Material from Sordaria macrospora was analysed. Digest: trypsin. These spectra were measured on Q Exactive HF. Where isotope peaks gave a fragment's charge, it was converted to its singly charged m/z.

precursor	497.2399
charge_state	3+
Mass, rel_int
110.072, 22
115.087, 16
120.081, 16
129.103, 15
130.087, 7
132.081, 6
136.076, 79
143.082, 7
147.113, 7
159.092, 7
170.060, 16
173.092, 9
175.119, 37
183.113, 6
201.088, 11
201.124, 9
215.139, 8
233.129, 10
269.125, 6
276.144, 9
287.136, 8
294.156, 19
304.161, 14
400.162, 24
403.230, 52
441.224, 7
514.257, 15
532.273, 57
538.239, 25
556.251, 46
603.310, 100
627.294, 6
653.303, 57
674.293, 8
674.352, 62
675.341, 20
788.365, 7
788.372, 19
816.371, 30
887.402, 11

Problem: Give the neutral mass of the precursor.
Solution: 1488.698 Da, i.e. (m/z − 1.00728) × 3.

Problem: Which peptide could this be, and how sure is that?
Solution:
1. GVHFDPYAAEVER 99%

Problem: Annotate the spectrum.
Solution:
y1+ 175.119
y2+ 304.161
y3+ 403.230
y4+ 532.273
y5+ 603.310
y6+ 674.352
b3+ 294.156
b4+ 441.224
b5+ 556.251
b6+ 653.303
b7+ 816.371
b8+ 887.402
y2-NH3+ 287.136
y4-H2O+ 514.257
b3-H2O+ 276.144
b5-H2O+ 538.239
a2+ 129.103
a7+ 788.372
internal AA-CO 115.087
internal AA 143.082
internal AE-CO 173.092
internal AE 201.088
internal HFD 400.162
immonium H 110.072
immonium F 120.081
immonium Y 136.076